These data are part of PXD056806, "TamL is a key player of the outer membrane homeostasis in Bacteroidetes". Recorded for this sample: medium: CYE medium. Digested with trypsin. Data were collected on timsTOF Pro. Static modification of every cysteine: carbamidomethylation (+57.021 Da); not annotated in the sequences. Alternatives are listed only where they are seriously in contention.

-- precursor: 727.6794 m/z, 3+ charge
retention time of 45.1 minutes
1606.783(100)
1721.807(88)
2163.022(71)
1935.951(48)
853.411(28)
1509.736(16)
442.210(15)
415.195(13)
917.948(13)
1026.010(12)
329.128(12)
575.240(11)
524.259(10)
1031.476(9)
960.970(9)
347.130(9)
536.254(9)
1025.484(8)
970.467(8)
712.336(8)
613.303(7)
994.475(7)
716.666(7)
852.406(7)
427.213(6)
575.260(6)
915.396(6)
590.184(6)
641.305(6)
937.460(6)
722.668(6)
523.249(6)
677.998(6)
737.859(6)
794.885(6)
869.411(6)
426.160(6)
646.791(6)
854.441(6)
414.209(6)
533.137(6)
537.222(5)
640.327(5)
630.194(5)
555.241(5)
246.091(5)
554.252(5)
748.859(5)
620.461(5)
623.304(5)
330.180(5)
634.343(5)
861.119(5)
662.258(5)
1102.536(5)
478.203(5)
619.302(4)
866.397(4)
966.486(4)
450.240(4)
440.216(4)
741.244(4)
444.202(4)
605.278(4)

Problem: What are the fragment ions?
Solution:
ion	m/z
b2	246.09
b3-H2O	329.13
y8++	427.21
int(IDPN)	440.22
b4-H2O	442.21
int(PHNE)	478.20
int(PNEVN)	554.25
b5	575.24
y6	619.30
y15-H2O++	794.89
y16-H2O++	852.41
y8	853.41
b8	915.40
y17++	917.95
y9	966.49
y19++	1025.48
y14	1509.74
y15	1606.78
y16	1721.81
y18	1935.95

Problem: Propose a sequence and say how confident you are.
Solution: MNTIDPNEVNSLPHNEAGTK, probability 0.99

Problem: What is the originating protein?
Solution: Ribonucleoside-diphosphate reductase, alpha chain (Fjoh_4065, A5FCJ4), residues 1 to 20.

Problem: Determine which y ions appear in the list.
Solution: y6, y8, y9, y14, y15, y16, y17, y18 and y19.